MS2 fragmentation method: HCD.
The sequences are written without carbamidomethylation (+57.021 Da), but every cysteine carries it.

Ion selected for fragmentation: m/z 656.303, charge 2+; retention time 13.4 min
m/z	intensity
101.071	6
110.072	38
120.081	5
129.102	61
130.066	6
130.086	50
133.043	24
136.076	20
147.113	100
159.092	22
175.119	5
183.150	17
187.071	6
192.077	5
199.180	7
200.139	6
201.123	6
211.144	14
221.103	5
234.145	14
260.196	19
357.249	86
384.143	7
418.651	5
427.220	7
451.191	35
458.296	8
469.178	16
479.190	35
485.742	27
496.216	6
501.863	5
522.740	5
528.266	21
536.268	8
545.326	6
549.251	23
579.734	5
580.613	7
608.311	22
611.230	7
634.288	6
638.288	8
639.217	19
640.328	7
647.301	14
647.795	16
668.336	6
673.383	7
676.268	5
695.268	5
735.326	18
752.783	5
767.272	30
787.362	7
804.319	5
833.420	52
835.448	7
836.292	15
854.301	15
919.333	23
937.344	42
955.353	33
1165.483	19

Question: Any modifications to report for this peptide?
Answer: Yes. What should be reported: cyclisation to pyroglutamate on the N-terminus.

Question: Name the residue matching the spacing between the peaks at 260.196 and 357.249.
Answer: The peaks are 97.053 apart, matching proline (P) with residue mass 97.053.

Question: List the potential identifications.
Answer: [-17.0265]-QETHCQSTPLK
Est. probability: 0.99

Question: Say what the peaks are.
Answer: 101.07 [Q immonium]; 110.07 [H immonium]; 129.10 [y1-H2O]; 130.09 [y1-NH3]; 133.04 [C(cam) immonium]; 147.11 [y1]; 183.15 [int. PL-CO]; 211.14 [int. PL]; 260.20 [y2]; 357.25 [y3]; 384.14 [b6(2+)]; 418.65 [b7-H2O(2+)]; 451.19 [a4]; 458.30 [y4]; 469.18 [b8-H2O(2+)]; 479.19 [b4]; 485.74 [y8(2+)]; 536.27 [y9(2+)]; 545.33 [y5]; 639.22 [b5]; 647.30 [precursor-H2O(2+)]; 647.80 [precursor-NH3(2+)]; 673.38 [y6]; 767.27 [b6]; 833.42 [y7]; 836.29 [b7-H2O]; 854.30 [b7]; 937.34 [b8-H2O]; 955.35 [b8]; 1165.48 [b10]